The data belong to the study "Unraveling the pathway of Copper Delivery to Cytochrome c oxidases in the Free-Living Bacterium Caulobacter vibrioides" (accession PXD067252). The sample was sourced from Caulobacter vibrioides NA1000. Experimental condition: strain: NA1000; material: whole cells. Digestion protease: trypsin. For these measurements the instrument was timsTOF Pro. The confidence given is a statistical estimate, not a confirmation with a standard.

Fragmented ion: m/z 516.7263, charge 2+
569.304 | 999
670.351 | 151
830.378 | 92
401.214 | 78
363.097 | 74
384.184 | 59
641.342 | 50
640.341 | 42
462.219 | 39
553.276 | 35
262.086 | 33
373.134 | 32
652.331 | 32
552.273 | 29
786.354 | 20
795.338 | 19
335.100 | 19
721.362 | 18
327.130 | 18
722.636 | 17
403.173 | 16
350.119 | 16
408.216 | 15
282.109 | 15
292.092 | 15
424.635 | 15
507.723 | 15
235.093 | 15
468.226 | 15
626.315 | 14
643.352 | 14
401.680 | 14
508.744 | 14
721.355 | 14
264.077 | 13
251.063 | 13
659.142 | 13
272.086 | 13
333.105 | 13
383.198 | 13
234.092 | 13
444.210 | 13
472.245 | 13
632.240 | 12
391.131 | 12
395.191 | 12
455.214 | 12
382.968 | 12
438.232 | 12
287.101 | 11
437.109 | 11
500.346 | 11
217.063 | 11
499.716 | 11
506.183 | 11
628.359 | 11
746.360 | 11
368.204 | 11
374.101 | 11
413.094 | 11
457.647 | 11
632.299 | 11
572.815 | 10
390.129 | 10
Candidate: SDC[+57.0215]TPAPER, high
Mods: carbamidomethylation on C3; Molecular formula: C40H65N13O17S; Precursor mass error: +3.7 ppm; Explained intensity: 68%; Bonds covered: 5 of 8; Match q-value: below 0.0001; Protein match: Glycosyltransferase hfsG (hfsG, A0A0H3C998); Location: 157-165; Taxon: Caulobacter vibrioides; Residues whose order the peaks leave open: S1-D2, P7-R9
Matched peaks:
- 569.304: y5
- 670.351: y6
- 830.378: y7
- 401.214: y3
- 363.097: b3
- 384.184: y3-NH3
- 262.086: internal-C[+57.0215]T
- 652.331: y6-H2O
- 552.273: y5-NH3
- 335.100: a3
- 507.723: p-H2O 2+
- 383.198: y3-H2O
- 234.092: internal-C[+57.0215]T-CO
- 472.245: y4
- 632.240: b6
- 395.191: internal-PAPE